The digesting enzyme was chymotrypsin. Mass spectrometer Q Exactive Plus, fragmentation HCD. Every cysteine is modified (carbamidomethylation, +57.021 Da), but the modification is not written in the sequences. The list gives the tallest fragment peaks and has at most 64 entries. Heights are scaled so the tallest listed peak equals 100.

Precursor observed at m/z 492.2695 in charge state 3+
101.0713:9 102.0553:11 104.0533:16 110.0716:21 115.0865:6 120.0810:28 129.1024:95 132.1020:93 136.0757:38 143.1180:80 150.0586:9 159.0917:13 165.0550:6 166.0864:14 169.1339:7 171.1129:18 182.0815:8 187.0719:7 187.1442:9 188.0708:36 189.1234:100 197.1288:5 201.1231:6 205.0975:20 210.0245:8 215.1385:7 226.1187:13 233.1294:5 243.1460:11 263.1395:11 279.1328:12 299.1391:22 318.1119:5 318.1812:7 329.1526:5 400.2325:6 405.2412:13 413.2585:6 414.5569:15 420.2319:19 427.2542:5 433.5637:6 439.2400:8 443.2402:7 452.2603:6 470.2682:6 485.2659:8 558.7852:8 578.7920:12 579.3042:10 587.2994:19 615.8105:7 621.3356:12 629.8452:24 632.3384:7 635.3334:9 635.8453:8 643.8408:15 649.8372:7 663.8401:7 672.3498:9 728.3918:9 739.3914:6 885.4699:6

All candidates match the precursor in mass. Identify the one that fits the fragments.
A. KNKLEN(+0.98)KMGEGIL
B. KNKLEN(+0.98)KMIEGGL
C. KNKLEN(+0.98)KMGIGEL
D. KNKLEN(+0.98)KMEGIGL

Final answer: D, KNKLEN(+0.98)KMEGIGL. Matched fragment ions of the b and y series: 6 for A, 6 for B, 4 for C and 8 for D.

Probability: 90%
Fragment annotation: [(102.0553, "immonium E"), (104.0533, "immonium M"), (132.1020, "y1+"), (171.1129, "y2-H2O+"), (189.1234, "y2+"), (226.1187, "b2-NH3+"), (243.1460, "b2+"), (318.1119, "MEG internal"), (420.2319, "b7-NH3++"), (485.2659, "b8-H2O++"), (558.7852, "b9++"), (578.7920, "b10-NH3++"), (587.2994, "b10++"), (635.3334, "b11-NH3++"), (643.8408, "b11++"), (663.8401, "b12-NH3++"), (672.3498, "b12++"), (728.3918, "b6+")]